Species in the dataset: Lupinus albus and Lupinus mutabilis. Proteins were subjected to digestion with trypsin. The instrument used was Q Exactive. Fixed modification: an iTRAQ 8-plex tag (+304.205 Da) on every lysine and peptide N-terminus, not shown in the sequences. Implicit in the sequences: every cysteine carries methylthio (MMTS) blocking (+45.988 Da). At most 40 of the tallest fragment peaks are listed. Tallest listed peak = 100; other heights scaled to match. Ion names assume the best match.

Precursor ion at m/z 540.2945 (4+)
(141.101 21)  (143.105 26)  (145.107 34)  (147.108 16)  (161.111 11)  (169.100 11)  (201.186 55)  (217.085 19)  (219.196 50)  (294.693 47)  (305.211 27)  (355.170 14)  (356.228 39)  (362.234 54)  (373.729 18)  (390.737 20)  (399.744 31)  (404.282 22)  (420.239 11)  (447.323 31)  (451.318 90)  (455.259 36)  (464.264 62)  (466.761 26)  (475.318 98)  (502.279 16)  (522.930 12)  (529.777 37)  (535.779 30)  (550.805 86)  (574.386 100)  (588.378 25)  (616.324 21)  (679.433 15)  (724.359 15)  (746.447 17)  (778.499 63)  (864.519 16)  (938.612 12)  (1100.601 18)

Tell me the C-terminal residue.
Lysine, i.e. K.

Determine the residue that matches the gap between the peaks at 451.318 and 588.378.
Observed 137.060, residue mass 137.059, matched to histidine (H).

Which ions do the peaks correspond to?
574.39 b3 | 475.32 b2 | 451.32 y1 | 550.81 y8++ | 464.26 b6++ | 362.23 b1 | 294.69 y2++ | 356.23 b4++ | 455.26 b6-H2O++ | 447.32 a2 | 399.74 b5++ | 305.21 tag ion | 466.76 y6++ | 588.38 y2 | 616.32 y9++ | 390.74 b5-H2O++ | 1100.60 y8 | 373.73 y4++ | 746.45 y4 | 502.28 y7++ | 724.36 y11++

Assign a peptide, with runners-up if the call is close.
GIVHSEMPAGEGTHK (99%)

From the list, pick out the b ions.
b1, b2, b3, b4, b5 and b6.

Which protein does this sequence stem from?
Putative pirin, rmlC-like jelly roll (Lalb_Chr06g0164611, A0A6A4QCV7, Lupinus albus), residues 105 to 119; it is shared, with other genes numbering 1.

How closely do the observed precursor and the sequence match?
Calculation gives m/z 540.2938, hence an error of +1.2 ppm.